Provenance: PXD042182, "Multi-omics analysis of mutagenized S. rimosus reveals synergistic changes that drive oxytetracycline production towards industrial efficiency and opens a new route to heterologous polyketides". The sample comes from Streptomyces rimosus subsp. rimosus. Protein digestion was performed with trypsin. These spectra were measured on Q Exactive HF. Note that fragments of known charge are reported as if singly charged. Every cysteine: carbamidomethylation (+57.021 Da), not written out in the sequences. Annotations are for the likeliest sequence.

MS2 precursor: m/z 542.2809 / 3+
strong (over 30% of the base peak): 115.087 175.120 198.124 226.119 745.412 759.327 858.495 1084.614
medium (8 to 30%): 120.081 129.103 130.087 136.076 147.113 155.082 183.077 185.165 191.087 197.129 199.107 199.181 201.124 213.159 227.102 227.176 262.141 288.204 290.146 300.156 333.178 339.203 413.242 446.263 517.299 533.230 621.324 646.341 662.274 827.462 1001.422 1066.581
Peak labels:
| m/z | ion |
|---|---|
| 175.12 | y1 |
| 199.18 | a2 |
| 226.12 | internal GAP |
| 227.18 | b2 |
| 290.15 | y2 |
| 533.23 | y4 |
| 662.27 | y5 |
| 759.33 | y6 |
| 1001.42 | y10 |
Sequence: LIGAIGVGGGAPEQDDR
Reliability: 0.90
Alternatives: nothing close
Mods: none
Molecular formula: C68H113N21O25
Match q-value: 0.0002
Source protein: Heme-binding protein (SRIMR7_19460, A0ABY3Z2Z9)
Protein positions: 114-130
Organism: Streptomyces rimosus
Observed mass: 1623.821 Da